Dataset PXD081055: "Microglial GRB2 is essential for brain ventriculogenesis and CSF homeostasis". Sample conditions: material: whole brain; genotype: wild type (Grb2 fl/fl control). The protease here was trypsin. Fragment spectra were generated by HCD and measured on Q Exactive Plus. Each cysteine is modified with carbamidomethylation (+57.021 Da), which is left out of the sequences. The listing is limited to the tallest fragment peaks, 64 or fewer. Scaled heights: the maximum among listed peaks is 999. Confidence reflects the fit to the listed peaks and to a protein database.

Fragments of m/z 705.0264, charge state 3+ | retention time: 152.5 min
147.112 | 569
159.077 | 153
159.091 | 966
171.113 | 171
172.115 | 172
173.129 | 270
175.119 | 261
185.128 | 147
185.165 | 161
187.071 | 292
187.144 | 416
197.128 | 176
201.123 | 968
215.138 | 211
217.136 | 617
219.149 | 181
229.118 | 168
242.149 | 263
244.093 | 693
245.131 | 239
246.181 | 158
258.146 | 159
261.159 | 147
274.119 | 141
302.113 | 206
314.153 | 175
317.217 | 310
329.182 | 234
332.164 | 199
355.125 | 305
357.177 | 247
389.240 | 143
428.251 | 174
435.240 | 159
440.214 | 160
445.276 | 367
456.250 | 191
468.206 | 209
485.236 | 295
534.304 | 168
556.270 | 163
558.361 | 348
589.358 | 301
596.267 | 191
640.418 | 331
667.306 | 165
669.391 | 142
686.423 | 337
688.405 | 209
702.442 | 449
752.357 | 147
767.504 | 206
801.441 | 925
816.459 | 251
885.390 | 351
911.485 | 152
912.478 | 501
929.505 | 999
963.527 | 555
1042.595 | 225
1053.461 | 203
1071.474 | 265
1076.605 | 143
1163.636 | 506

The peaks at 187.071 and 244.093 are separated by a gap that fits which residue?
The gap amounts to 57.022; the matching residue is glycine (G) at residue mass 57.021.

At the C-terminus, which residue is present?
Lysine (K)

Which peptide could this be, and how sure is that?
GEGLQEGVDWLQDQIQAVK
P(correct): 0.99
Competing matches: none

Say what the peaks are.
[(147.112, "y1"), (159.077, "a2"), (159.091, "Imm-W"), (171.113, "internal GL"), (187.071, "b2"), (242.149, "internal LQ"), (244.093, "b3"), (246.181, "y2"), (274.119, "internal DW-CO"), (302.113, "internal DW"), (317.217, "y3"), (329.182, "a4"), (357.177, "b4"), (428.251, "y4-NH3"), (445.276, "y4"), (456.250, "y8-H2O²⁺"), (468.206, "b5-NH3"), (485.236, "b5"), (558.361, "y5"), (596.267, "b6-H2O"), (669.391, "y6-NH3"), (686.423, "y6"), (752.357, "b8-H2O"), (801.441, "y7"), (885.390, "b9"), (912.478, "y8-NH3"), (929.505, "y8"), (1042.595, "y9"), (1053.461, "b10-H2O"), (1071.474, "b10")]